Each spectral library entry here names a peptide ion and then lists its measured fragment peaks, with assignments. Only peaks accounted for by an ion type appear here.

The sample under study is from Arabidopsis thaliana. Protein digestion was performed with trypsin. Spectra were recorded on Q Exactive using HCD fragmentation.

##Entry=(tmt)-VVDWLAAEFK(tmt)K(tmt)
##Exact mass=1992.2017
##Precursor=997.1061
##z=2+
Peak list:
  {230.170, 100} (whole tag)
  {543.333, 88} (b3)
  {376.275, 51} (y1)
  {1151.719, 47} (y6)
  {329.238, 43} (b1)
  {1450.873, 32} (y8)
  {729.413, 30} (b4)
  {842.494, 29} (b5)
  {880.596, 23} (y3)
  {1080.666, 21} (y5)
  {428.305, 20} (b2)
  {1264.793, 20} (y7)
  {1009.635, 19} (y4)
  {725.939, 18} (y8++)
  {913.522, 17} (b6)
  {301.241, 16} (a1)
  {1565.920, 11} (y9)
  {1113.605, 10} (b8)
  {1664.951, 10} (y10)
  {988.102, 9} (prec-H2O++)
  {984.553, 9} (b7)
  {733.518, 8} (y2)
$$$$
Est. probability: 0.99

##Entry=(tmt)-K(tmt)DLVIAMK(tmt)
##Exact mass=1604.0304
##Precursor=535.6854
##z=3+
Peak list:
  {351.730, 100} (b2++)
  {230.170, 76} (whole tag)
  {457.806, 59} (b4++)
  {408.273, 48} (b3++)
  {578.353, 48} (y3)
  {376.275, 41} (y1)
  {514.350, 30} (b5++)
  {507.316, 28} (y2)
  {549.866, 26} (b6++)
  {903.589, 15} (y6)
  {790.505, 15} (y5)
  {914.613, 13} (b4)
  {702.458, 9} (b2)
$$$$
Est. probability: 0.99

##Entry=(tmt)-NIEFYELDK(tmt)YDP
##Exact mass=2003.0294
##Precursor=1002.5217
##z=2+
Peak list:
  {944.994, 100} (b11++)
  {230.170, 100} (whole tag)
  {344.213, 39} (b1)
  {586.339, 37} (b3)
  {1253.621, 31} (b8)
  {751.415, 28} (y4)
  {1025.514, 27} (b6)
  {993.506, 18} (prec-H2O++)
  {896.475, 15} (b5)
  {636.355, 14} (int. DK(tmt)Y)
  {457.297, 14} (b2)
  {979.531, 13} (y6)
  {733.407, 12} (b4)
  {429.302, 11} (a2)
  {806.448, 11} (b9++ M+1)
  {887.976, 10} (b10++ M+1)
  {1271.649, 10} (y8)
  {887.475, 9} (b10++)
  {120.080, 8} (Imm-F)
  {805.946, 8} (b9++)
  {1138.602, 8} (b7)
  {866.460, 8} (y5)
  {997.521, 7} (a6)
$$$$
Est. probability: 0.99

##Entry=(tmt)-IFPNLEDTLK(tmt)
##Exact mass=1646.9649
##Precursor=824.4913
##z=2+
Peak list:
  {230.170, 100} (whole tag)
  {343.253, 77} (b1)
  {1158.653, 63} (y8)
  {490.321, 53} (b2)
  {376.275, 49} (y1)
  {590.407, 38} (y3)
  {315.259, 37} (a1)
  {1305.726, 26} (y9)
  {705.432, 24} (y4)
  {1058.572, 20} (b7)
  {815.977, 20} (prec-NH3++)
  {834.480, 14} (y5)
  {489.359, 14} (y2)
  {462.328, 12} (a2)
  {1061.599, 11} (y7)
  {701.418, 10} (b4)
  {943.545, 9} (b6)
  {947.559, 8} (y6)
  {815.488, 8} (prec-H2O++)
  {814.493, 7} (b5)
  {1272.694, 7} (b9)
  {120.080, 6} (Imm-F)
  {569.257, 6} (int. PNLED)
  {653.370, 6} (y9++)
$$$$
Est. probability: 0.99

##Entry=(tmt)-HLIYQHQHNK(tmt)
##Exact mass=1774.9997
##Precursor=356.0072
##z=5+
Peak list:
  {230.170, 100} (whole tag)
  {367.228, 56} (b1)
  {110.071, 51} (Imm-H)
  {136.075, 35} (Imm-Y)
  {480.313, 34} (b2)
  {376.275, 31} (y1)
  {593.397, 16} (b3)
  {490.316, 15} (y2)
  {339.234, 12} (a1)
  {266.124, 12} (int. QH)
  {184.118, 11} (b1++)
  {627.377, 8} (y3)
  {756.458, 6} (b4)
  {884.512, 3} (b5)
  {755.435, 3} (y4)
  {240.658, 3} (b2++)
  {369.709, 3} (y4-NH3++)
  {452.316, 3} (a2)
  {446.748, 3} (y5++)
  {473.294, 3} (y2-NH3)
  {502.271, 2} (y6-NH3++)
$$$$
Est. probability: 0.99

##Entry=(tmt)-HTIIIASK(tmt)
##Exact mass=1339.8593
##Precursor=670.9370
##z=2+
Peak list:
  {230.170, 100} (whole tag)
  {376.275, 49} (y1)
  {110.071, 30} (Imm-H)
  {534.344, 10} (y3)
  {581.360, 9} (b3)
  {974.651, 9} (y7)
  {463.303, 7} (y2)
  {760.508, 7} (y5)
  {468.269, 6} (b2)
  {647.427, 6} (y4)
$$$$
Est. probability: 0.99